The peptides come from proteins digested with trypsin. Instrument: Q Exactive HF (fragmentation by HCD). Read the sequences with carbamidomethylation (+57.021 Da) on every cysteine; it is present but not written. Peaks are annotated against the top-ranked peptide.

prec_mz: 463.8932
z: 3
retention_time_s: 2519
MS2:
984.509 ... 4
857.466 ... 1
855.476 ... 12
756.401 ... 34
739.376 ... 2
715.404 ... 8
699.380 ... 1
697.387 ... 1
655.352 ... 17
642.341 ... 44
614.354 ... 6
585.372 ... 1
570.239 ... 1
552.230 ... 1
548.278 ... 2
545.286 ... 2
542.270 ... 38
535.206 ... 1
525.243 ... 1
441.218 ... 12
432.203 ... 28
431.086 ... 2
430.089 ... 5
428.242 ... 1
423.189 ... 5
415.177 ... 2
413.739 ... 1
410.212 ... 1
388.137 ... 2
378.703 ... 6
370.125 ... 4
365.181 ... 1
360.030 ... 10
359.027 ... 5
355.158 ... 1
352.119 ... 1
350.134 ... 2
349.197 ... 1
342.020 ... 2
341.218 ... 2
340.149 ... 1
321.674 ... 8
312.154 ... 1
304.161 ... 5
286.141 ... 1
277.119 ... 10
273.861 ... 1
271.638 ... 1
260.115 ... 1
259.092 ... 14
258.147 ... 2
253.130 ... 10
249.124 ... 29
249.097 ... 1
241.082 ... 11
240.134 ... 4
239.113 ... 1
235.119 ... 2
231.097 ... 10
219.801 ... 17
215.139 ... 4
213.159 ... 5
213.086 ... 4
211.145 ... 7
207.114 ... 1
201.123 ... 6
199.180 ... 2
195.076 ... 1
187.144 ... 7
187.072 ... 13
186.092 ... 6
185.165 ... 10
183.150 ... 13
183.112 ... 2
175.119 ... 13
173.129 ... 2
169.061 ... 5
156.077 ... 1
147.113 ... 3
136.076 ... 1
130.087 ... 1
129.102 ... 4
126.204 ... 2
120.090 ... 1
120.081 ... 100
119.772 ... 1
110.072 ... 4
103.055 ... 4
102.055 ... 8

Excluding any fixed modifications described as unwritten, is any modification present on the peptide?
Negative.

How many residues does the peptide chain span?
It has 11 residues.

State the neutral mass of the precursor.
The expression (m/z − 1.00728) × 3 evaluates to 1388.658 Da.

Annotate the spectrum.
E immonium = 102.055 | H immonium = 110.072 | F immonium = 120.081 | internal VT-CO = 173.129 | y1 = 175.119 | internal VT-H2O = 183.112 | internal TI-CO = 187.144 | internal VT = 201.123 | internal TI = 215.139 | internal EE-CO = 231.097 | internal TH = 239.113 | internal EE-H2O = 241.082 | a2 = 249.124 | internal EE = 259.092 | y4++ = 271.638 | b2 = 277.119 | y2 = 304.161 | internal EEE-H2O = 370.125 | y6++ = 378.703 | internal EEE = 388.137 | y7++ = 428.242 | y3 = 441.218 | y4-NH3 = 525.243 | b4 = 535.206 | y4 = 542.270 | y9-H2O++ = 548.278 | y5 = 655.352 | y6-NH3 = 739.376 | y6 = 756.401 | y7 = 855.476 | y8 = 984.509

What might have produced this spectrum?
FEEEVTITHER 99%
Probable second peptide in the scan: EGVPLPCR, charge 2, m/z 464.24; its peaks: b2 = 187.072 | b3 = 286.141 | y3 = 432.203 | y4 = 545.286 | y5 = 642.341